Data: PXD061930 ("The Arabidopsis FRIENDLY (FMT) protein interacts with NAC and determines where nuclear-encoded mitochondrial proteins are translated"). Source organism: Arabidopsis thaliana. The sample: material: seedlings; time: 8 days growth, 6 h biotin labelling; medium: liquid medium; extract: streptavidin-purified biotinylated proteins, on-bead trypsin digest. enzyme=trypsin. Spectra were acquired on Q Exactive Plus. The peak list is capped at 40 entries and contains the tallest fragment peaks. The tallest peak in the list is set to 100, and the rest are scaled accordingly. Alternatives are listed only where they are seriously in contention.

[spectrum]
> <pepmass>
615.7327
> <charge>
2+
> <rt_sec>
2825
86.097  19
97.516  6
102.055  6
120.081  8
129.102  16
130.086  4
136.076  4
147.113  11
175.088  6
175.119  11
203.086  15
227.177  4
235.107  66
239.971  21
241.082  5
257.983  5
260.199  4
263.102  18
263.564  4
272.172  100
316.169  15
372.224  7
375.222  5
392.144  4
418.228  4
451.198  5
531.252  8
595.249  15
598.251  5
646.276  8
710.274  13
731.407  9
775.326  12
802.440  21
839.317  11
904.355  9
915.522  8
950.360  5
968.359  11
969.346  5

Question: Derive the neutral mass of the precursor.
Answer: Mass (neutral) 1229.451 Da, computed as (m/z − 1.00728) × 2.

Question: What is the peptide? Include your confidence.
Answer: DFEEN[Deamidated]GSM[Oxidation]ER (near certain)

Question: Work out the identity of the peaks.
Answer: y(1) = 175.119 | y(3) = 451.198 | y(5) = 595.249 | y(6) = 710.274 | y(7) = 839.317 | y(8) = 968.359 | b(2) = 263.102 | b(3) = 392.144 | y(5)-CH4SO = 531.252 | y(6)-CH4SO = 646.276 | a(2) = 235.107 | immonium E = 102.055 | immonium F = 120.081

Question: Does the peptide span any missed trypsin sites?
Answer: Zero missed sites.